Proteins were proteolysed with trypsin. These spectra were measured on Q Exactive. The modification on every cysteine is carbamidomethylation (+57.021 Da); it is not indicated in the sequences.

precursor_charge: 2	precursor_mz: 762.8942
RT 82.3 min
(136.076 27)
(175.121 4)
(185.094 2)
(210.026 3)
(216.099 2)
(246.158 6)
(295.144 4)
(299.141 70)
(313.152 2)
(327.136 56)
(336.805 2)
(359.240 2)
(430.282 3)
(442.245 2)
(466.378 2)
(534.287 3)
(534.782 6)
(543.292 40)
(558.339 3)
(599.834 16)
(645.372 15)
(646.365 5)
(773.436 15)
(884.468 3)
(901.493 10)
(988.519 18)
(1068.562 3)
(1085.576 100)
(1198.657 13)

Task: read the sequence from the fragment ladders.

The precursor ion (m/z 762.8942, charge 2+) has a neutral mass of 1523.774 Da.

In the y series, reading runs from the C-terminus and begins at water plus a proton (19.018):
y1 175.121: +156.103 = R
y2 246.158: +71.037 = A
y3 359.240: +113.082 = L/I
y4 430.282: +71.042 = A
y5 558.339: +128.057 = Q
y6 645.372: +87.033 = S
y7 773.436: +128.064 = Q
y8 901.493: +128.057 = Q
y9 988.519: +87.026 = S
y10 1085.576: +97.057 = P
y11 1198.657: +113.081 = L/I
Last y ion to whole peptide (MH+): 326.12 = maybe Y + Y

What the steps support is [326.12 Da]LPSQQSQALAR; they leave the rest open. Read L as L or I.

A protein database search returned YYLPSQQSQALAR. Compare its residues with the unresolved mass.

326.12: YY, 326.127 by calculation
Peptide mass: 1523.773 Da (calculated).

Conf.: 0.99
Annotation: 1085.576 -> y10; 299.141 -> a2; 327.136 -> b2; 543.292 -> y10++; 136.076 -> imm. Y; 988.519 -> y9; 599.834 -> y11++; 773.436 -> y7; 645.372 -> y6; 1198.657 -> y11; 901.493 -> y8; 246.158 -> y2; 534.782 -> y10-NH3++; 175.121 -> y1; 295.144 -> internal PSQ-H2O; 558.339 -> y5; 1068.562 -> y10-NH3; 430.282 -> y4; 534.287 -> y10-H2O++; 884.468 -> y8-NH3; 185.094 -> internal PS; 216.099 -> internal SQ; 359.240 -> y3; 442.245 -> y8-H2O++; 313.152 -> internal PSQ